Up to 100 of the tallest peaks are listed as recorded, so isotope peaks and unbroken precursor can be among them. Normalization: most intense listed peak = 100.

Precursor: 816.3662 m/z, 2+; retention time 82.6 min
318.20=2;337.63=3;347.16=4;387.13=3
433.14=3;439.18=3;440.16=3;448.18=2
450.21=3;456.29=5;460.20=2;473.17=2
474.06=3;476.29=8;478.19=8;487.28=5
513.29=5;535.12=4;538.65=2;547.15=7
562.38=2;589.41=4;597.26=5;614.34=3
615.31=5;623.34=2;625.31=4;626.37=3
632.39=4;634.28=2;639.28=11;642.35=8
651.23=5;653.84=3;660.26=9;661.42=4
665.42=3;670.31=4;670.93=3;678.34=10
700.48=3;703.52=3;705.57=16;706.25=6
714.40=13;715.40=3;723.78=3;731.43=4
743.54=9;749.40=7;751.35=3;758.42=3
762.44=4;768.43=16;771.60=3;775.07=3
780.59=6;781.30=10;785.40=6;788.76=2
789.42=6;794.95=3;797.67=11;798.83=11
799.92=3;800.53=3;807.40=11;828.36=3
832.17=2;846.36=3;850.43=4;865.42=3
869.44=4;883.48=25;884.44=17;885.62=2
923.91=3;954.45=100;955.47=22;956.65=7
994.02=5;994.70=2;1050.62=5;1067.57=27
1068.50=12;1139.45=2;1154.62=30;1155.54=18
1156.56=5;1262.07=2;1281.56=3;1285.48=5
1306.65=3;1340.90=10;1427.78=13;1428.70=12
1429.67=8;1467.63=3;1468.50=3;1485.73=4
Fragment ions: 476.29 y4+ | 639.28 y5+ +Y | 768.43 y6+ +E | 883.48 y7+ +D | 954.45 y8+ +A | 1067.57 y9+ +I | 1154.62 y10+ +S | 1427.78 y12+ +SW | 714.40 y12++ | 478.19 b4+ | 678.34 b6+ +SI | 749.40 b7+ +A | 1285.48 b11+ | 1485.73 b13+ +SL | 751.35 y6-NH3+ | 865.42 y7-H2O+ | 1050.62 y9-NH3+ | 705.57 y12-H2O++ | 460.20 b4-H2O+ | 547.15 b5-H2O+ | 660.26 b6-H2O+ | 731.43 b7-H2O+ | 846.36 b8-H2O+ | 1467.63 b13-H2O+ | 450.21 a4+ | 807.40 precursor-H2O++ | 661.42 b6-H2O+ 13C | 884.44 y7+ 13C | 955.47 y8+ 13C | 1068.50 y9+ 13C | 1155.54 y10+ 13C | 1428.70 y12+ 13C | 1468.50 b13-H2O+ 13C
Leading candidate: GM[+15.9949]SWSIADEYESLK [very strong, 99%]
Mods: oxidation on M2; Calculated monoisotopic mass: 1630.7185 Da; Precursor mass error: -0.4 ppm; Matched intensity: 61%; Bond coverage: 10 of 13; Protein match: Nitrate reductase alpha chain (narG, P42175)

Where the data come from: The sample under study is from Bacillus subtilis subsp. subtilis str. 168. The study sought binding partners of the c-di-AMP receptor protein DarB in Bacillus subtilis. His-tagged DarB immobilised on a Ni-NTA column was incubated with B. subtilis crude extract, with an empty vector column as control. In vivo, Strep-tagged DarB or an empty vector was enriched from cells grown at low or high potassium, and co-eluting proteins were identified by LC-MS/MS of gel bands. The sample: strain: 168; material: affinity pull-down eluate; extract: SDS-PAGE gel band, in-gel trypsin digest. Proteins were cut into peptides with trypsin. MS/MS fragmentation: CID. Fragment masses are of low resolution, good to about 0.5 m/z.